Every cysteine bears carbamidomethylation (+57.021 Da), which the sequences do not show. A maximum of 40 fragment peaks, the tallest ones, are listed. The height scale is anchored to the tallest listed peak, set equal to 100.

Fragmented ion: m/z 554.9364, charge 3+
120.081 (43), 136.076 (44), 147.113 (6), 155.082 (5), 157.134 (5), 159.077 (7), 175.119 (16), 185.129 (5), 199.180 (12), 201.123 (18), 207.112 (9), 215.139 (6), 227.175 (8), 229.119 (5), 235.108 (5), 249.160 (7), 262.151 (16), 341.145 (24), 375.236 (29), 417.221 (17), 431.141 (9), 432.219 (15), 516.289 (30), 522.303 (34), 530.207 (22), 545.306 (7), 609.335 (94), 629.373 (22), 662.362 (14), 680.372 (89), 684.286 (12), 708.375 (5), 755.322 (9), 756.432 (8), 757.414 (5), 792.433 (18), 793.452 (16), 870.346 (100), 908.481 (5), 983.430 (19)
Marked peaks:
120.081,Imm-F
155.082,int PG
157.134,int IA-CO
159.077,int AS
175.119,y1
185.129,int IA
201.123,int LS
207.112,int SF-CO
229.119,int DI
235.108,int SF
262.151,y2
341.145,int PGAD
375.236,y3
431.141,int N[Deamidated]GEE
522.303,y4
530.207,b5
609.335,y5
662.362,y6-H2O
680.372,y6
684.286,b7
755.322,b8
793.452,y7
870.346,b9
908.481,y8
983.430,b10
Hits:
1) VN[Deamidated]GEEPGADIASFLSR (strong, 95%)
PTMs: deamidation on N2 | Calculated mass: 1661.7897 Da | Precursor mass error: -1.4 ppm | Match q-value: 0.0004 | Precursor neutral mass: 1661.787 Da

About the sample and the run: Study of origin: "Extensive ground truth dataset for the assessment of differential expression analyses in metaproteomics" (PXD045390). The digest was prepared with trypsin. Instrument: Orbitrap Exploris 480, HCD.